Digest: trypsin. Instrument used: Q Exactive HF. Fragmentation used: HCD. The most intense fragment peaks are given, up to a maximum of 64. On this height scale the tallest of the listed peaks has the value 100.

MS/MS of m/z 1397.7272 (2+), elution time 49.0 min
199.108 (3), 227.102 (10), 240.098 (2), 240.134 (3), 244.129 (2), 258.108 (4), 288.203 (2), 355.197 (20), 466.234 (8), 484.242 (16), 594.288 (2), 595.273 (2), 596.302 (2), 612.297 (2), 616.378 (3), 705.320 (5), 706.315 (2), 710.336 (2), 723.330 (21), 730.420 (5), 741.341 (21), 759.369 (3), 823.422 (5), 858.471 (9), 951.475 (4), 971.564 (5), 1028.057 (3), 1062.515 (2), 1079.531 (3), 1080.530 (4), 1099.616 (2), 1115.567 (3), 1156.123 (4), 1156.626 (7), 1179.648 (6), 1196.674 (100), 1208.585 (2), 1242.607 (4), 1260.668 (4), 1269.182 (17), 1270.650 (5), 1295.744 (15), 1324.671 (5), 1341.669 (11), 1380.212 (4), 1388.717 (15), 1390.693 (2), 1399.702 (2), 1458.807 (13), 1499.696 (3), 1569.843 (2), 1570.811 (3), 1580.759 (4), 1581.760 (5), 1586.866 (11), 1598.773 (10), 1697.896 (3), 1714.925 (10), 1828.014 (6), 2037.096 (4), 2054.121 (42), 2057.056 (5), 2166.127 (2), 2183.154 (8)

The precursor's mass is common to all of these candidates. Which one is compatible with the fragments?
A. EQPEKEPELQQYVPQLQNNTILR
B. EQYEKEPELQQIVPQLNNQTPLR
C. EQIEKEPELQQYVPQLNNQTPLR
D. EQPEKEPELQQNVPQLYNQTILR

Best fit: A
Number of matched b and y ions: 23 for A, 3 for B, 4 for C and 14 for D.

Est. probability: 0.99
Peak labels:
199.108,internal-PE-CO
227.102,internal-PE
240.098,b2-H2O
258.108,b2
288.203,y2
355.197,internal-PEK
484.242,internal-PEKE
594.288,b5-H2O
595.273,b5-NH3
596.302,internal-PELQQ
612.297,b5
616.378,y5
710.336,internal-PEKEPE
723.330,b6-H2O
730.420,y6
741.341,b6
759.369,internal-PELQQY
858.471,y7
971.564,y8
1062.515,b9-H2O
1080.530,b9
1099.616,y9
1156.123,y19++
1156.626,y19++ isotope
1179.648,y10-NH3
1196.674,y10
1208.585,b10
1260.668,y21-NH3++
1269.182,y21++
1295.744,y11
1388.717,precursor-H2O++
1458.807,y12
1499.696,b12
1569.843,y13-NH3
1580.759,b13-H2O
1581.760,b13-NH3
1586.866,y13
1598.773,b13
1697.896,y14-NH3
1714.925,y14
1828.014,y15
2037.096,y17-NH3
2054.121,y17
2166.127,y18-NH3
2183.154,y18